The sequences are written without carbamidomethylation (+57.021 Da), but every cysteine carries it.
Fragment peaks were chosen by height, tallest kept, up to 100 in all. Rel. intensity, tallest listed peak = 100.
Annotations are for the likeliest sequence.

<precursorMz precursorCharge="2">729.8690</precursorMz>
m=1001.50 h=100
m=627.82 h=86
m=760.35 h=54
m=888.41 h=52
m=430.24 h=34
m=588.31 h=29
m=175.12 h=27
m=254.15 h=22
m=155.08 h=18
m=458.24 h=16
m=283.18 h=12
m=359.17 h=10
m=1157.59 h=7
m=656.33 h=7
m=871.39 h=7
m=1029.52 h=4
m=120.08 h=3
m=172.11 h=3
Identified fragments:
175.12: y1
588.31: y5
760.35: y7
888.41: y8
1001.50: y9
1157.59: y11
627.82: y12++
656.33: y13++
359.17: b4
458.24: b5
871.39: y8-NH3
430.24: a5
155.08: internal GP
254.15: internal PGV
120.08: immonium F
Rank 1: FGPGVLQGDGQLDR 99%
Mods: none
Precursor mass error: -1.9 ppm
Share of listed intensity explained: 96%
Backbone bonds with an ion: 9 of 13
Taxon: Pseudomonas putida
Order taken from the database: G8-D9, G10-D13

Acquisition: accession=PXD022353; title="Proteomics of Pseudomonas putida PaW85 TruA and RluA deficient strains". organism=Pseudomonas putida KT2440. The sample: strain: PaW85 (KT2440 isogenic); material: whole cells; genotype: wild type; medium: M9 glucose + casamino acids; time: mid-log phase. Proteins were digested with trypsin. For these measurements the instrument was LTQ Orbitrap XL.